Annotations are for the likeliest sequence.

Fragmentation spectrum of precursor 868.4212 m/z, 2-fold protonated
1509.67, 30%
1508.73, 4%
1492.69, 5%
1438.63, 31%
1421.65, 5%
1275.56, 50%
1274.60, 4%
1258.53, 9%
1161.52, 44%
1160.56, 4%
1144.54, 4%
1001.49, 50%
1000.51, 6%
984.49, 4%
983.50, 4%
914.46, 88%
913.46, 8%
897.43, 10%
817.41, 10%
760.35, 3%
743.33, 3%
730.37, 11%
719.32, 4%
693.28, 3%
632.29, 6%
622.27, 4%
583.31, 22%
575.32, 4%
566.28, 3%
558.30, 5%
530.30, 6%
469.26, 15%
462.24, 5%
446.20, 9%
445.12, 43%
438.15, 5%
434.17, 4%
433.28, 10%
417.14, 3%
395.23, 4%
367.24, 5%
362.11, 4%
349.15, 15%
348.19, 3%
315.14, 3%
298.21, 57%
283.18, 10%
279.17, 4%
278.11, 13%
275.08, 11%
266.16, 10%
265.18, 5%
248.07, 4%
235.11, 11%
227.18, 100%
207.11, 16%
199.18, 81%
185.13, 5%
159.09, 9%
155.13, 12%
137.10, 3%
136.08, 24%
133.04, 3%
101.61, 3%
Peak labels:
| m/z | ion |
|---|---|
| 155.13 | y1 +K(+8.01) |
| 283.18 | y2 +Q |
| 469.26 | y3 +W |
| 583.31 | y4 +N |
| 730.37 | y5 +F |
| 817.41 | y6 +S |
| 914.46 | y7 +P |
| 1001.49 | y8 +S |
| 1161.52 | y9 +C(+57.02) |
| 1275.56 | y10 +N |
| 1438.63 | y11 +Y |
| 1509.67 | y12 +A |
| 227.18 | b2 +LL |
| 298.21 | b3 +A |
| 575.32 | b5 +YN |
| 265.18 | y2-H2O |
| 266.16 | y2-NH3 |
| 566.28 | y4-NH3 |
| 897.43 | y7-NH3 |
| 1258.53 | y10-NH3 |
| 199.18 | a2 |
| 185.13 | internal LA |
| 207.11 | internal AY-CO |
| 235.11 | internal AY |
| 248.07 | internal C(+57.02)S |
| 275.08 | internal NC(+57.02) |
| 278.11 | internal YN |
| 315.14 | internal WQ |
| 348.19 | internal LAY |
| 349.15 | internal AYN |
| 362.11 | internal NC(+57.02)S |
| 446.20 | internal PSFN |
| 462.24 | internal LAYN |
| 133.04 | immonium C(cam) |
| 136.08 | immonium Y |
| 159.09 | immonium W |
What it could be:
1) LLAYNC(+57.02)SPSFNWQK(+8.01) | confident
Chemical formula: C73[13C]6H114N18[15N]2O22S
Intensity explained: 83%
Bond coverage: 12 of 13
From protein: Isocitrate lyase (aceA, P0A9G6)
Order not fixed by the main ion series: none

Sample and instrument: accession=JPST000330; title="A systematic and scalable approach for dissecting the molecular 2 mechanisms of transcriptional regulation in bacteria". Source species: Escherichia coli. Proteins were subjected to digestion with trypsin. Instrument: LTQ Orbitrap Elite; fragmentation: HCD.